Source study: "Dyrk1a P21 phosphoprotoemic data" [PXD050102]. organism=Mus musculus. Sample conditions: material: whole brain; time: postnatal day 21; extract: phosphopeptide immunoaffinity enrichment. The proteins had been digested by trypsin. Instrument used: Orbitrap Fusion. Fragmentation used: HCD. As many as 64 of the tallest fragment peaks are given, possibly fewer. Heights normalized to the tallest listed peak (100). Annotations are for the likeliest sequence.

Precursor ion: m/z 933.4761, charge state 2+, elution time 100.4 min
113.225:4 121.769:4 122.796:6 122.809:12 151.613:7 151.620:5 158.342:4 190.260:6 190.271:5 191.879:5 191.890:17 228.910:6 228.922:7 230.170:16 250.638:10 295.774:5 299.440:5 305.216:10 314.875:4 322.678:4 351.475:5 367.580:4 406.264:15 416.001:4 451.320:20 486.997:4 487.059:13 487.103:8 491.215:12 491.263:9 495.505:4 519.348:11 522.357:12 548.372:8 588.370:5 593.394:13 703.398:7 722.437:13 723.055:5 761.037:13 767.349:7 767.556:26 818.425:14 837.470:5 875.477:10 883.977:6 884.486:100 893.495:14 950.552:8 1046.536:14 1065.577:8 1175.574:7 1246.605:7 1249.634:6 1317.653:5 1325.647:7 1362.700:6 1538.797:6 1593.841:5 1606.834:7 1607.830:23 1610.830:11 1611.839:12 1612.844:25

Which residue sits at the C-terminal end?
K, that is, lysine.

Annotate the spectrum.
451.320 [y1], 522.357 [y2], 593.394 [y3], 722.437 [y4], 837.470 [y5], 950.552 [y6], 1065.577 [y7], 406.264 [b1], 519.348 [b2], 1249.634 [y9-H3PO4], 1362.700 [y10-H3PO4], 588.370 [b3-H3PO4], 703.398 [b4-H3PO4], 818.425 [b5-H3PO4], 1046.536 [b7-H3PO4], 1175.574 [b8-H3PO4], 1246.605 [b9-H3PO4], 1317.653 [b10-H3PO4], 884.486 [prec-H3PO4^2], 305.216 [cleaved tag]

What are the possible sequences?
(+304.21)-TLS(+79.97)DDLDEAAK(+304.21) [99%]

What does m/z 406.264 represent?
m/z 406.264 corresponds to b1, i.e. the first residue (T), charge 1+.

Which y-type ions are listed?
y1, y2, y3, y4, y5, y6 and y7.

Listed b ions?
b1 and b2.

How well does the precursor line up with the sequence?
Calc. m/z 933.4731, error +3.2 ppm.